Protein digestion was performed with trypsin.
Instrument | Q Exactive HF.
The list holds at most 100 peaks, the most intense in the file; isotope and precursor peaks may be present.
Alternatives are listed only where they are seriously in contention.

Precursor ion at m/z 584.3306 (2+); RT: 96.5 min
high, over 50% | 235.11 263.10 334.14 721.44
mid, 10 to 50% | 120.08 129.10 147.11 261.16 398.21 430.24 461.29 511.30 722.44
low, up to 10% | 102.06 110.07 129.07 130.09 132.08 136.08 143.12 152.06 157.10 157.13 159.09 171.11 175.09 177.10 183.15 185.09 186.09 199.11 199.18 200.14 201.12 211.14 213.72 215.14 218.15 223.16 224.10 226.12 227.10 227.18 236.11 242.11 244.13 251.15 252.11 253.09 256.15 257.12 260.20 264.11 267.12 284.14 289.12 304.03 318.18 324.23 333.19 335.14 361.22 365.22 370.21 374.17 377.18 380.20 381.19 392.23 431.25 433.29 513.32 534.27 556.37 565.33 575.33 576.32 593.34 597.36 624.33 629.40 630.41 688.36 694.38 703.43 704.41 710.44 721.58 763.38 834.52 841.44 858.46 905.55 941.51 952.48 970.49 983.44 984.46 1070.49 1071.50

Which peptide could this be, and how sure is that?
1) DFAIPLLHNK (confidence 99%)

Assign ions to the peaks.
b2 at 263.10, y6 at 721.44, a2 at 235.11, b3 at 334.14, y3 at 398.21, imm. F at 120.08, y1-H2O at 129.10, y6 M+1 at 722.44, PLLH internal at 461.29, y4 at 511.30, y1 at 147.11, y2 at 261.16, imm. H at 110.07, HN internal at 252.11, PLLHN internal at 575.33, y6++ at 361.22, y3-NH3 at 381.19, y8 at 905.55, b3 M+1 at 335.14, y7 at 834.52, IP internal at 211.14, y1-NH3 at 130.09, b2 M+1 at 264.11, y6-NH3 at 704.41, IPL internal at 324.23, LL-CO internal at 199.18, a2 M+1 at 236.11, IP-CO internal at 183.15, LH internal at 251.15, y3-H2O at 380.20, LL internal at 227.18, y2-NH3 at 244.13, LH-CO internal at 223.16